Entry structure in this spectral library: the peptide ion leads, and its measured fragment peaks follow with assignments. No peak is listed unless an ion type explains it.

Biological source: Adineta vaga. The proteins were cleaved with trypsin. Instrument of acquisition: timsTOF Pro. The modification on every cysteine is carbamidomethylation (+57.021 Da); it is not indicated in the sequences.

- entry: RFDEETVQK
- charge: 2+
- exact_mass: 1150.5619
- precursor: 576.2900
- 257.162[127] y2-18
- 258.145[244] y2-17
- 275.172[146] y2
- 374.241[92] y3
- 380.670[65] b6-18^2+
- 389.675[54] b6^2+
- 419.205[239] b3
- 430.200[62] b7-18^2+
- 475.289[61] y4
- 548.248[245] b4
- 567.286[53] precursor-18^2+
- 567.778[420] precursor-17^2+
- 649.296[179] a5
- 660.266[66] b5-17
- 677.289[549] b5
- 733.375[129] y6
- 750.344[211] a6
- 760.328[394] b6-18
- 778.337[930] b6
- 849.411[698] a7
- 859.393[91] b7-18
- 860.387[97] b7-17
- 877.407[1000] b7
- 977.469[154] y8-18
- 988.434[62] b8-17
- 1005.465[437] b8
Assignment confidence: 99%